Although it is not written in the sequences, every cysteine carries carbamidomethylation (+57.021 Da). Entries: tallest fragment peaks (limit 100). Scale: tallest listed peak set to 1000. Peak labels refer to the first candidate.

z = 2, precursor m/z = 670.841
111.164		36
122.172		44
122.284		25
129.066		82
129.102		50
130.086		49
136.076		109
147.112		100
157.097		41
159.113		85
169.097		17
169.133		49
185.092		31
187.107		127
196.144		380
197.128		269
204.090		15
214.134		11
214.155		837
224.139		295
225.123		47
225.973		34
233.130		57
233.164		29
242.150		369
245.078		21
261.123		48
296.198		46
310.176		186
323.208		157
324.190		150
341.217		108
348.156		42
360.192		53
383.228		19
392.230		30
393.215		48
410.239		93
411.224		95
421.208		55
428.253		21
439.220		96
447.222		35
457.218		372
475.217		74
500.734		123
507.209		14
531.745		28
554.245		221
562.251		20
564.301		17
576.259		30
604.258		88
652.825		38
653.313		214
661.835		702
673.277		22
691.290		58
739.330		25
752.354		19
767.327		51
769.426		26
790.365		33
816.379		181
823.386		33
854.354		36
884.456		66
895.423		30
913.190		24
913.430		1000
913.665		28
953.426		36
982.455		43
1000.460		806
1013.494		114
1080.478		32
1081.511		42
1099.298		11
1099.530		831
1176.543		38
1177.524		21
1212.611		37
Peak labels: y(1) +K (147.112); y(2) +Y (310.176); y(3) +E (439.220); y(4) +D (554.245); y(5) +V (653.313); y(6) +Y (816.379); y(7) +P (913.430); y(7) 2+ (457.218); y(8) +S (1000.460); y(8) 2+ (500.734); y(9) +V (1099.530); y(10) +I (1212.611); b(2) +QI (242.150); b(3) +V (341.217); b(4) +S (428.253); y(1)-H2O (129.102); y(1)-NH3 (130.086); y(3)-H2O (421.208); y(7)-H2O (895.423); y(8)-H2O (982.455); y(9)-H2O (1081.511); b(2)-H2O (224.139); b(2)-NH3 (225.123); b(3)-H2O (323.208); b(3)-NH3 (324.190); b(4)-H2O (410.239); b(4)-NH3 (411.224); b(7)-H2O (769.426); b(8)-H2O (884.456); b(9)-H2O (1013.494); a(2) (214.155); parent-H2O 2+ (661.835); SP-CO internal (157.097); VS-CO internal (159.113); VS-H2O internal (169.097); SP internal (185.092); VS internal (187.107); PY-CO internal (233.130); DE internal (245.078); PY internal (261.123); SPY internal (348.156); PYV internal (360.192); VSPY internal (447.222); PYVD internal (475.217); YVDE internal (507.209); PYVDE internal (604.258); PYVDEY internal (767.327); Y immonium (136.076)
Best match: QIVSPYVDEYK - very strong, 99%
Formula: C62H93N13O20
Share of listed intensity explained: 83%
Observed mass: 1339.667 Da

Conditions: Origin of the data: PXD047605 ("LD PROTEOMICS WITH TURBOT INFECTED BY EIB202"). The sample originates from Scophthalmus maximus. Experimental condition: material: liver lipid droplets; time: 48 hours post-injection; treatment: PBS injection (control). The digestion used trypsin. Acquisition: HCD on Q Exactive HF.